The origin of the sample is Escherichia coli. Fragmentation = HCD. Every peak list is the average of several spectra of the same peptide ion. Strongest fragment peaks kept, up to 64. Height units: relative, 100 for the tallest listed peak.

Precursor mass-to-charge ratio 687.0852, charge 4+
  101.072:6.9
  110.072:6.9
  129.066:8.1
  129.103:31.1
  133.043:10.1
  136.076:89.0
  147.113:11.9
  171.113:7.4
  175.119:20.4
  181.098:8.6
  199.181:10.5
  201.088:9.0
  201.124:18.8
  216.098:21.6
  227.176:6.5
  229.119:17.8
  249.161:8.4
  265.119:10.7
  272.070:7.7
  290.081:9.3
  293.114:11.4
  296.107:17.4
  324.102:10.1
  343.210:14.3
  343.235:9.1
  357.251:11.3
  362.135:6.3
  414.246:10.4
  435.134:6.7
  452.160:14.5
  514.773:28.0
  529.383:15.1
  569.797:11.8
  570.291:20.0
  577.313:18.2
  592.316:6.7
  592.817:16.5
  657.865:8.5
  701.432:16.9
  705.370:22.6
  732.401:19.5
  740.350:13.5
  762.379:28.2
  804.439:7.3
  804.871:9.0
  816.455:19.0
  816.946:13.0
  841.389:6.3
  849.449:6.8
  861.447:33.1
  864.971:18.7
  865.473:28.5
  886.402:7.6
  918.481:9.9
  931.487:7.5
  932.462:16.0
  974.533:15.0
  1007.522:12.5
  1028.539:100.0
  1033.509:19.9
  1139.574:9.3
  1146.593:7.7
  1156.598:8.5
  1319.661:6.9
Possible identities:
1) VKENAGYVIYEC(cam)YQPDDGDKLIR - confident, 99%
Source protein: Ribosomal RNA large subunit methyltransferase M (rlmM, P0ADR6); Location: 35-57
What each peak is:
imm. Q: 101.072
internal AG: 129.066
imm. C(cam): 133.043
imm. Y: 136.076
y1: 175.119
internal LI-CO: 199.181
internal LI: 227.176
internal YE-CO: 265.119
internal EC(cam)-H2O: 272.070
internal EC(cam): 290.081
internal YE: 293.114
internal C(cam)Y-CO: 296.107
internal C(cam)Y: 324.102
internal C(cam)YQ: 452.160
y9 2+: 514.773
y4: 529.383
y10-H2O 2+: 569.797
y10-NH3 2+: 570.291
y6: 701.432
y12 2+: 740.350
b7: 762.379
y13 2+: 804.871
y7: 816.455
b8: 861.447
y14 2+: 886.402
y8: 931.487
b9: 974.533
y9: 1028.539
y10-NH3: 1139.574
y10: 1156.598
y11: 1319.661